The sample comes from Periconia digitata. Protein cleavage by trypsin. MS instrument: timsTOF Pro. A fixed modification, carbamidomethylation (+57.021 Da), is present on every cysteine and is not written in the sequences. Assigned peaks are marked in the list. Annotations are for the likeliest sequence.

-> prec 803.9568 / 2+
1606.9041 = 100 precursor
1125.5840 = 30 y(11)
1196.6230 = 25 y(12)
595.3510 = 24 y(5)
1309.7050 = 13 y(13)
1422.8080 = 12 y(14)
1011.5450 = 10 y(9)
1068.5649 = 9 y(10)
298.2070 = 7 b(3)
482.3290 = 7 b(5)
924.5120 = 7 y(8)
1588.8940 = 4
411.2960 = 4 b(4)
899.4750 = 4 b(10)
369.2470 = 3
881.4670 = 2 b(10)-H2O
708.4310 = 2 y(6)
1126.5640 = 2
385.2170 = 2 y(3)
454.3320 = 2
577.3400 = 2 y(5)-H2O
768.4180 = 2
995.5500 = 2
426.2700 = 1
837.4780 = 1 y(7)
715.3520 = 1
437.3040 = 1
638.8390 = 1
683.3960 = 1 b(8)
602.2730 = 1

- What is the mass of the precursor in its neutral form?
  The neutral mass is 1605.899 Da, from (m/z − 1.00728) × 2.

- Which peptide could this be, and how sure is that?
  ALLLAGGSSEIPLTHK (almost certain)

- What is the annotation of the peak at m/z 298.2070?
  The annotation at m/z 298.2070 is b(3), which stands for the first 3 residues (ALL), charge 1+.